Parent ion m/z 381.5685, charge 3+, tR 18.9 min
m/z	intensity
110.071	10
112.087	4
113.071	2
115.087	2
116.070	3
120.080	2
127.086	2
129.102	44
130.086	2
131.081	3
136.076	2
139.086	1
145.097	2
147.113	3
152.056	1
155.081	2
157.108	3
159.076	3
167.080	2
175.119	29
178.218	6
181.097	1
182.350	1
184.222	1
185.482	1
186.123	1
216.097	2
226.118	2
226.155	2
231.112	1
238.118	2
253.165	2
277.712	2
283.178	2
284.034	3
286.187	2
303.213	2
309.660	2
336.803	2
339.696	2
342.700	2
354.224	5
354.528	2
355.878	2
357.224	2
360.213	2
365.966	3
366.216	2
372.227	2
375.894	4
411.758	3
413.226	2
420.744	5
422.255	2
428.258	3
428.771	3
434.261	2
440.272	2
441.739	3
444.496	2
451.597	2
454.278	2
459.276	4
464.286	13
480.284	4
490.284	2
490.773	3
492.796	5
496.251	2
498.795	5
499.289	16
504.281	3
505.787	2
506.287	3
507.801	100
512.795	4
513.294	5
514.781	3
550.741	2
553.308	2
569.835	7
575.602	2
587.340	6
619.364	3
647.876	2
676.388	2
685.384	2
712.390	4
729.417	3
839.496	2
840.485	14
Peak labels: 110.071 [immonium H] | 112.087 [immonium R-NH3] | 120.080 [immonium F] | 131.081 [int SA-CO] | 157.108 [y1-H2O] | 159.076 [int SA] | 175.119 [y1] | 286.187 [y2-NH3] | 303.213 [y2] | 372.227 [y5^2] | 375.894 [prec-NH3^3] | 413.226 [int FHK] | 420.744 [b7^2] | 428.258 [int SALR] | 428.771 [y6^2] | 440.272 [y3] | 464.286 [y7^2] | 498.795 [y8-H2O^2] | 499.289 [y8-NH3^2] | 507.801 [y8^2] | 587.340 [y4] | 839.496 [y6-NH3] | 840.485 [b7]
ID: KSALRFHKR (0.99)
Mods: none; Molecular formula: C51H87N19O11; Theoretical neutral mass: 1141.6832 Da; Bond coverage: 8 of 8; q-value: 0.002; Protein: PH-interacting protein (PHIP, Q8WWQ0); Location: 1426-1434; Species: Homo sapiens; Observed mass: 1141.684 Da; Order taken from the database: none

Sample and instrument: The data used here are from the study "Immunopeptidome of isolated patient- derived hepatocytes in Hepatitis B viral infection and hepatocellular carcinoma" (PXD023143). The sample was taken from Homo sapiens. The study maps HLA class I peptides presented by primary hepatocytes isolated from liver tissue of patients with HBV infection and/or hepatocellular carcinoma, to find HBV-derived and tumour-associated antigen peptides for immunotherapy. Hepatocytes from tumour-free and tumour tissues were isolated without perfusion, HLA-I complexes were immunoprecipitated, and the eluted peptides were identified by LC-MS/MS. Recorded for this sample: extract: HLA-I bound peptides (immunoprecipitation). The peptides were analyzed without enzymatic digestion. MS2 spectra: HCD, acquired on Orbitrap Fusion Lumos.